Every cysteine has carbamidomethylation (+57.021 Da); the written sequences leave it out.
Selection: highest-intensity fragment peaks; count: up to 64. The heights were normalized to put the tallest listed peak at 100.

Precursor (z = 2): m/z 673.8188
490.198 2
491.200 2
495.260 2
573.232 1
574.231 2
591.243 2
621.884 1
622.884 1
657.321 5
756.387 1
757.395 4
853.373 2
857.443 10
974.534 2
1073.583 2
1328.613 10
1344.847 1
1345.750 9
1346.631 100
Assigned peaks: 490.198: b3 | 573.232: b4-H2O | 591.243: b4 | 657.321: y5 | 756.387: y6 | 853.373: b6 | 857.443: y7 | 1346.631: p
First choice: CDK[+86.0368]TVYFAEK
ID confidence: 0.40
Alternative assignments: something else, probability 0.60
Neutral mass: 1345.623 Da

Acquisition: The sample was sourced from Mus musculus. Conditions of this sample: material: kidney. The digesting enzyme was trypsin. Instrument: timsTOF Pro. These are deconvoluted peaks, so an ion of higher charge, the precursor included, can appear at its 1+ m/z.